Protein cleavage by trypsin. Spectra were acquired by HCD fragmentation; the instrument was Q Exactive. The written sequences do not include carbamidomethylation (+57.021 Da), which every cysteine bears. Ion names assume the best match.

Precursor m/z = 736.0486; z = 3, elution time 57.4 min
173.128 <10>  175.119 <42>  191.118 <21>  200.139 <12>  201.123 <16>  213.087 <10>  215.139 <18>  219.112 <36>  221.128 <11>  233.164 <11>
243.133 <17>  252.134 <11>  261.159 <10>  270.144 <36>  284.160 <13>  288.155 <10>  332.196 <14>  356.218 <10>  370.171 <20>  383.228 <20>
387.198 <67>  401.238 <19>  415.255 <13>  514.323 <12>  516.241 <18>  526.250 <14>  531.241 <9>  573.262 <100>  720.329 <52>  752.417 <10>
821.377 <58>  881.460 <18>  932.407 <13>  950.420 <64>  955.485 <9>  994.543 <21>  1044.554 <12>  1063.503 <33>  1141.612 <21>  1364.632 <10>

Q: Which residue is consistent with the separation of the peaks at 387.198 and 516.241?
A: Gap: 129.043 | Match: glutamate (E) | Residue mass: 129.043

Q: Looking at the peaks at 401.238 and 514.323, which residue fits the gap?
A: That is a gap of 113.085, so it matches leucine or isoleucine (L/I) (residue mass 113.084).

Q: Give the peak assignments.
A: y_1+ = 175.119; y_3+ = 387.198; y_4+ = 516.241; y_5+ = 573.262; y_6+ = 720.329; y_7+ = 821.377; y_8+ = 950.420; y_9+ = 1063.503; y_12+ = 1364.632; b_3+ = 288.155; b_4+ = 401.238; b_5+ = 514.323; b_11+ = 1044.554; y_3-NH3+ = 370.171; y_8-H2O+ = 932.407; b_3-H2O+ = 270.144; b_4-H2O+ = 383.228; SL-CO internal = 173.128; SL internal = 201.123; PD internal = 213.087; TL internal = 215.139; IE internal = 243.133; STLI internal = 415.255

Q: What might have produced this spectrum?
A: VSTLIGASLSDVIETFGEPDR (prob. 99%)